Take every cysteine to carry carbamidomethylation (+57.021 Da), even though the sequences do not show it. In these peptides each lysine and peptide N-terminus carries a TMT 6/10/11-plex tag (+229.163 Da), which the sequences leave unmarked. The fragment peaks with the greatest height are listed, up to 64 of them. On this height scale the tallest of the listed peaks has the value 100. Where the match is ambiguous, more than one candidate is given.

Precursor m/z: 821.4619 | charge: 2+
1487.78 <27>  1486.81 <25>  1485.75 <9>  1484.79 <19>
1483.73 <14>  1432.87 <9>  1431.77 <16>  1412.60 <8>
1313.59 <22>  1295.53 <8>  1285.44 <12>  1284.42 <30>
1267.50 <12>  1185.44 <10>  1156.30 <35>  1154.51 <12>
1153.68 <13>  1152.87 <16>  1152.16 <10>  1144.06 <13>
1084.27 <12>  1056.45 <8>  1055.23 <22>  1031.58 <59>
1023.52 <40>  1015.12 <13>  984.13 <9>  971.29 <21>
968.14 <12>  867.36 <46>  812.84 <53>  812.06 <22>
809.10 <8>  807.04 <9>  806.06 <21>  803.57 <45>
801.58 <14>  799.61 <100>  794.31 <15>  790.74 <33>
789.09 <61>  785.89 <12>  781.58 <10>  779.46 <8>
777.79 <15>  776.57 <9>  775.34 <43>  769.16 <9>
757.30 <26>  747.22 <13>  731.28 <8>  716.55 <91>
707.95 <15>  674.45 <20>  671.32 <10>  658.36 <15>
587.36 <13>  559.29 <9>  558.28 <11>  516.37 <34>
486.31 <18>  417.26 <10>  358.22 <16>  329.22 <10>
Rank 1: QQTSTPVLTQPGR, 99%
Molecular formula: C67[13C]4H121N20[15N]O23
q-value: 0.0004
Protein match: Rho GTPase-activating protein 21 (ARHGAP21, Q5T5U3)
Species: Homo sapiens
Residues the ladder does not order: P6-V7, P11-R13
Identified fragments:
329.22 → y3
358.22 → b1
486.31 → b2
558.28 → y5
587.36 → b3
671.32 → y6
674.45 → b4
747.22 → a5
757.30 → b5-H2O
775.34 → b5
867.36 → y8
971.29 → b7
1055.23 → y10
1156.30 → y11
1185.44 → b9
1267.50 → y12-NH3
1284.42 → y12
1285.44 → y12 iso1
1295.53 → b10-H2O
1313.59 → b10

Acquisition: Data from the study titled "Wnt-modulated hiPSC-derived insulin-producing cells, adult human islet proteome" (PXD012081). Sample species: Homo sapiens. Experimental condition: run type: fraction series; material: hiPSC-derived pancreatic endocrine cells and adult pancreatic islets (mixed in TMT pool); extract: basic pH reversed-phase peptide fraction. Proteins were proteolysed with trypsin. Instrument: Orbitrap Fusion, CID. The fragment scans are low resolution (about ±0.5 m/z).